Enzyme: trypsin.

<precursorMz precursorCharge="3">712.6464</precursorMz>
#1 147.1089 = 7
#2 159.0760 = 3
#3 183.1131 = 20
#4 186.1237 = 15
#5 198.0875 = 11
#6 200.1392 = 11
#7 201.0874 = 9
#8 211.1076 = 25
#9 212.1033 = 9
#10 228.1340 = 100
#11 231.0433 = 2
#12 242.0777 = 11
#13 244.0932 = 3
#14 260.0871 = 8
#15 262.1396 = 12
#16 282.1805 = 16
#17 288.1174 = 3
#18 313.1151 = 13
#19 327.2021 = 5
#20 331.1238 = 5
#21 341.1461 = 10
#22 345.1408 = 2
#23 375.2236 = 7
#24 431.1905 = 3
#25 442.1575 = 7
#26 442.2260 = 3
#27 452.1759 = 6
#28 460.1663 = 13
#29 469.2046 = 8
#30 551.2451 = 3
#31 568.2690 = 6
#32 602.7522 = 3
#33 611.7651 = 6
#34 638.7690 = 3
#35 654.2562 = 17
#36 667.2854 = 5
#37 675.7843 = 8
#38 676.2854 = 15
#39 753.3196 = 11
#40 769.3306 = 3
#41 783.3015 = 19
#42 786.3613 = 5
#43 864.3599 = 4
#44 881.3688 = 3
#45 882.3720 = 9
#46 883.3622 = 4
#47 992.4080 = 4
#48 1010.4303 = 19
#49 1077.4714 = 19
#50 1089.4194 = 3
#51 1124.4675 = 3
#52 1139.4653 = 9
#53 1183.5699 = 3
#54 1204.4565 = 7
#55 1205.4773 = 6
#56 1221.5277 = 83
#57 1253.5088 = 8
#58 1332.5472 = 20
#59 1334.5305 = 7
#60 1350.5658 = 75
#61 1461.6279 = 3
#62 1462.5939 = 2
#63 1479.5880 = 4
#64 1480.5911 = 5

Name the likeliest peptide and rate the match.
LNVDGSAEPNEQVC(+305.07)LDK (fairly confident)

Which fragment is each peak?
262.1396 → y2
375.2236 → y3
783.3015 → y4
882.3720 → y5
1010.4303 → y6
1139.4653 → y7
1253.5088 → y8
1350.5658 → y9
675.7843 → y9(2+)
1479.5880 → y10
228.1340 → b2
327.2021 → b3
442.2260 → b4
786.3613 → b8
864.3599 → y5-H2O
992.4080 → y6-H2O
1332.5472 → y9-H2O
1462.5939 → y10-NH3
211.1076 → b2-NH3
568.2690 → b6-H2O
769.3306 → b8-NH3
200.1392 → a2
159.0760 → int. SA
201.0874 → int. AE
212.1033 → int. PN
242.0777 → int. DGS-H2O
244.0932 → int. NE
260.0871 → int. DGS
288.1174 → int. SAE
331.1238 → int. DGSA
341.1461 → int. EPN
345.1408 → int. GSAE
469.2046 → int. PNEQ
1480.5911 → y10 isotope

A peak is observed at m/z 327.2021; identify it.
Ion: b3. m/z: 327.2021. Corresponds to the first 3 residues (LNV), charge 1+.